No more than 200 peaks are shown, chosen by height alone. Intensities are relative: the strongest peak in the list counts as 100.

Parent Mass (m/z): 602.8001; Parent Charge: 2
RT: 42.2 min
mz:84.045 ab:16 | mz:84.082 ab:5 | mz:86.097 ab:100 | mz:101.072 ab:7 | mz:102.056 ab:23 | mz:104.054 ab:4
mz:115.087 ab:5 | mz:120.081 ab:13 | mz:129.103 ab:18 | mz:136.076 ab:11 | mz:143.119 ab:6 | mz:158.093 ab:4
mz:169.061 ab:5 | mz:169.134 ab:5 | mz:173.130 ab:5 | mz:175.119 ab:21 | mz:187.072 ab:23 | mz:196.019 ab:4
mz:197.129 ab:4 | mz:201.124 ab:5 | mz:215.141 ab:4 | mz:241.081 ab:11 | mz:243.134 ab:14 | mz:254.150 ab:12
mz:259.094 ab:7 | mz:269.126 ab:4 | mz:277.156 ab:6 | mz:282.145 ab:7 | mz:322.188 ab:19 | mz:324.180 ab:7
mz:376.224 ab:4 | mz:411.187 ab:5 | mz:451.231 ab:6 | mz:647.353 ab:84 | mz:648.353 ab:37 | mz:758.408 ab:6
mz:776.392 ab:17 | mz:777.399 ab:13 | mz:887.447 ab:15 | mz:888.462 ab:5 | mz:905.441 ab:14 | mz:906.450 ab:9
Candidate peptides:
1) EGLEEPVEFR - 99%
PTMs: none | Molecular formula: C53H81N13O19 | Calculated monoisotopic mass: 1203.5772 Da | Bonds covered: 7 of 9 | Order taken from the database: E1-G2, P6-V7
Annotated peaks: y1 at 175.12, y2 at 322.19, y3 at 451.23, y5 at 647.35, y5²⁺ at 324.18, y6 at 776.39, y7 at 905.44, b2 at 187.07, y1-NH3 at 158.09, b2-H2O at 169.06, b3-H2O at 282.15, b4-H2O at 411.19, a1 at 102.06, internal PV-CO at 169.13, internal PV at 197.13, internal LE-CO at 215.14, internal EE-H2O at 241.08, internal LE at 243.13, internal EE at 259.09, imm. E-H2O at 84.05, imm. L/I at 86.10, imm. F at 120.08, y5 M+1 at 648.35, y6 M+1 at 777.40, y7 M+1 at 906.45

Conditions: The sample was prepared from Dictyostelium discoideum. Proteolysis was carried out with trypsin. Run on Q Exactive, fragmented with HCD.